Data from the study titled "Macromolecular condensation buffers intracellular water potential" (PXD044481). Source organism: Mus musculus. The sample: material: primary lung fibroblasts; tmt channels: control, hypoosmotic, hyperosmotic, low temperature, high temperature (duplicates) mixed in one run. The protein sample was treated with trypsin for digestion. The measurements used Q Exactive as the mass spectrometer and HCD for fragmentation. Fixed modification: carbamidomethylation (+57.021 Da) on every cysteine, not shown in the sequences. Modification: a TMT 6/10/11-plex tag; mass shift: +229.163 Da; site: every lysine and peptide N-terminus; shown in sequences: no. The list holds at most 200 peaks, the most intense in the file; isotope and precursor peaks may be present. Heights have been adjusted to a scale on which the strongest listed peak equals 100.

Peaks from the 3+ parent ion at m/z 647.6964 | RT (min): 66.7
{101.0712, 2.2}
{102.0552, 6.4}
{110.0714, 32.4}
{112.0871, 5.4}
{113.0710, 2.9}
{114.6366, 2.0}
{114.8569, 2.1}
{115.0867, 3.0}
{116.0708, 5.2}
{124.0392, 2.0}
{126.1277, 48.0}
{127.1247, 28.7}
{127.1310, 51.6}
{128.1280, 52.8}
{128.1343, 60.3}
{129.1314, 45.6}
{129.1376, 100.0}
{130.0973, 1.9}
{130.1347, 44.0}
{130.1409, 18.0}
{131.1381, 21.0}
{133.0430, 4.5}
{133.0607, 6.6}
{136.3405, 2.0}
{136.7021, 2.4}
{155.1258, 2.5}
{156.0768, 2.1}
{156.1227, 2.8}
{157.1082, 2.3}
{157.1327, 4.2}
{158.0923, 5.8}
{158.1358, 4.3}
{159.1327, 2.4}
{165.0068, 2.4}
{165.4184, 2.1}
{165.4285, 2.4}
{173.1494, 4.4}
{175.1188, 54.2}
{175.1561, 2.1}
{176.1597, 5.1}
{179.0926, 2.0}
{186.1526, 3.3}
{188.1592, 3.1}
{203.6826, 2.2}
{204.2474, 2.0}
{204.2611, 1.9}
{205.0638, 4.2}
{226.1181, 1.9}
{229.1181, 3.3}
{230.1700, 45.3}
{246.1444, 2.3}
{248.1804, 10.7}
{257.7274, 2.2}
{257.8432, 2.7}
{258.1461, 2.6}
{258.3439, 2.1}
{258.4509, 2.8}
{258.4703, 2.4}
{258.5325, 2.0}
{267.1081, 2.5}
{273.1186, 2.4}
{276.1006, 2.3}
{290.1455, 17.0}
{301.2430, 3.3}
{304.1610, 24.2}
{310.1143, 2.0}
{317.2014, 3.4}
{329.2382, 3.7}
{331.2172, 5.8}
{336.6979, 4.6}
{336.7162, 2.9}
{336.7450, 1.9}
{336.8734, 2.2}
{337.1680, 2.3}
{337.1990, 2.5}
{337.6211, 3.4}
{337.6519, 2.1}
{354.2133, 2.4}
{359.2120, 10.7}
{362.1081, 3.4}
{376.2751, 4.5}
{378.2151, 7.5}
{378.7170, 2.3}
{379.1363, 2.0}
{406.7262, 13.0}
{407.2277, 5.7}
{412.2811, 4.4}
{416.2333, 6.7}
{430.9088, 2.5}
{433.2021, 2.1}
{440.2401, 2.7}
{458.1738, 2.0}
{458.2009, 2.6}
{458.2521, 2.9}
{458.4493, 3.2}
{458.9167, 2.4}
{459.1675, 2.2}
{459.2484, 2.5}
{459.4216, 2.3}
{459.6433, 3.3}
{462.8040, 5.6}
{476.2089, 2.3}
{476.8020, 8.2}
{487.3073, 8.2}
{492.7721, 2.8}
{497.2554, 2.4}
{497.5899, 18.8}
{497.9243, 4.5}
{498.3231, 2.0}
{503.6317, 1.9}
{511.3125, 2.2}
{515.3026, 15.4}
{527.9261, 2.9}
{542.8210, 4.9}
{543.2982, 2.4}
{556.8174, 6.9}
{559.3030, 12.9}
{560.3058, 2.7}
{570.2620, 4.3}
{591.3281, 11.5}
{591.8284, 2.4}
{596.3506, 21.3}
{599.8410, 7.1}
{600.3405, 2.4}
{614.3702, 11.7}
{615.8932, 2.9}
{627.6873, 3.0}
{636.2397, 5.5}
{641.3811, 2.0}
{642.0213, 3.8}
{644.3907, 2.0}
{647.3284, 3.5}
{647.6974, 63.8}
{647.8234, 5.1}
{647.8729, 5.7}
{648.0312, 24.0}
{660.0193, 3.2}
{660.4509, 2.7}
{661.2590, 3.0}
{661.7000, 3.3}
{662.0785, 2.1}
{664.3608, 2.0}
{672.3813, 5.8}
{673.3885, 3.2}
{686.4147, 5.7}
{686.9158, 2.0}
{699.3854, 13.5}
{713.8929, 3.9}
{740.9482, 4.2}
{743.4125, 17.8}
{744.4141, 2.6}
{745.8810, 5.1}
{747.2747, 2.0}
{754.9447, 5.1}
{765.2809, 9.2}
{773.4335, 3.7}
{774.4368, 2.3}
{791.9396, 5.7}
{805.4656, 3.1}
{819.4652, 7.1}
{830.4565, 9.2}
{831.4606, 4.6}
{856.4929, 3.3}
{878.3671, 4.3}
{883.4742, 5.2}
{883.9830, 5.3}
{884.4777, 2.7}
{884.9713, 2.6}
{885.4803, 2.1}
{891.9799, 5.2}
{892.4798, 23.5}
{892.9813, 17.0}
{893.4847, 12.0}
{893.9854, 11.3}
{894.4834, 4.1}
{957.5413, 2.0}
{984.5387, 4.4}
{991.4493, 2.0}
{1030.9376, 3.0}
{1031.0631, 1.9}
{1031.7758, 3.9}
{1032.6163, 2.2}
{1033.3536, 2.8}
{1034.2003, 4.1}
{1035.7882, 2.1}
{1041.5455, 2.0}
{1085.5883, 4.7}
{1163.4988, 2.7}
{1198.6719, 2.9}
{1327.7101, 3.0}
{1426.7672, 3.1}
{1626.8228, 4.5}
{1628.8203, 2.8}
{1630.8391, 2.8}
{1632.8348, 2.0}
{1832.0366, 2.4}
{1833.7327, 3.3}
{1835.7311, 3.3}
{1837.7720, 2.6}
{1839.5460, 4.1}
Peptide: EGVVEITGKHEER 0.99
Monoisotopic mass: 1940.0733 Da | Mass error: -3.0 ppm | Share of listed intensity explained: 60% | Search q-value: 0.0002 | Protein match: Heat shock protein beta-1 (Hspb1, P14602) | Protein positions: 119-131 | Precursor neutral mass: 1940.067 Da | Stretches of unproven order: G8-K9
Annotated peaks:
- reporter, 129.1376
- prec+++, 647.6974
- reporter, 128.1343
- y1+, 175.1188
- reporter, 128.1280
- reporter, 127.1310
- reporter, 126.1277
- reporter, 129.1314
- tag ion, 230.1700
- reporter, 130.1347
- Imm-H, 110.0714
- reporter, 127.1247
- y2+, 304.1610
- prec+++ M+1, 648.0312
- reporter, 131.1381
- reporter, 130.1409
- b5+, 743.4125
- b3+, 515.3026
- b4+, 614.3702
- y8-NH3++, 591.3281
- b1+, 359.2120
- a3+, 487.3073
- y8++, 599.8410
- b11++, 819.4652
- b2+, 416.2333
- Imm-E, 102.0552
- a1+, 331.2172
- y1-NH3+, 158.0923
- b9++, 686.4147
- y12++, 791.9396
- Imm-R-NH3, 112.0871
- b10++, 754.9447
- y7+, 1085.5883
- y6+, 984.5387
- y4+, 570.2620
- y10++, 713.8929
- prec-NH3+++, 642.0213
- VE internal, 229.1181
- b6+, 856.4929
- y9+, 1327.7101
- y8+, 1198.6719
- y6++, 492.7721
- b5+ M+1, 744.4141
- HE internal, 267.1081
- y7++, 543.2982
- y8++ M+1, 600.3405
- y8-NH3++ M+1, 591.8284
- y1-H2O+, 157.1082
- y3+, 433.2021
- b9++ M+1, 686.9158
- y9++, 664.3608
- b7+, 957.5413